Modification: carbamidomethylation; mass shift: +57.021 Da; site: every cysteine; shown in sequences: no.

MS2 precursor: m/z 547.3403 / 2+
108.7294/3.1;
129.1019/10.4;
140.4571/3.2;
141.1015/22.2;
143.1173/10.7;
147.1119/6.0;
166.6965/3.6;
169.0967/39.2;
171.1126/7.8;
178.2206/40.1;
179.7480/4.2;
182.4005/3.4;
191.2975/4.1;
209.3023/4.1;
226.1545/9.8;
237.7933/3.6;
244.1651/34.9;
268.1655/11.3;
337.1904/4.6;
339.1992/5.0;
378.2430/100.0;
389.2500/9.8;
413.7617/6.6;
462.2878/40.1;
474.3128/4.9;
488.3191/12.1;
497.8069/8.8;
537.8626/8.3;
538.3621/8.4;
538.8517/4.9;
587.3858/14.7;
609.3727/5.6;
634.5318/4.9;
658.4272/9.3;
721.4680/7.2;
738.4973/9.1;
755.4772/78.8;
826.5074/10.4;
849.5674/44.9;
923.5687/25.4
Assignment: VAPAPAVVK[GG]K (prob. 0.98)
Modifications: a diglycine remnant of ubiquitin on K9
Elemental formula: C50H88N14O13
Calculated monoisotopic mass: 1092.6655 Da
Precursor mass error: +0.5 ppm
Bonds covered: 9 of 9
Observed mass: 1092.666 Da
Residues the ladder does not order: none
Ion assignments: 147.1119: y(1) | 389.2500: y(2) | 488.3191: y(3) | 587.3858: y(4) | 658.4272: y(5) | 755.4772: y(6) | 378.2430: y(6)^2 | 826.5074: y(7) | 413.7617: y(7)^2 | 923.5687: y(8) | 462.2878: y(8)^2 | 497.8069: y(9)^2 | 171.1126: b(2) | 268.1655: b(3) | 339.1992: b(4) | 129.1019: y(1)-18 | 143.1173: a(2) | 141.1015: internal-AP-28 | 169.0967: internal-AP | 609.3727: internal-PAVVK[GG]

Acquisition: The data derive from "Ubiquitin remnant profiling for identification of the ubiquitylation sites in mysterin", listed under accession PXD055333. Species of origin: Homo sapiens. Recorded for this sample: strain: HEK293T; material: cells; genotype: mysterin RING finger and RZ finger mutant (H4014N/H4509A) overexpression; extract: K-ε-GG ubiquitin remnant peptide enrichment. Protease for the digest: trypsin. Instrument: Orbitrap Fusion Lumos (fragmentation by HCD).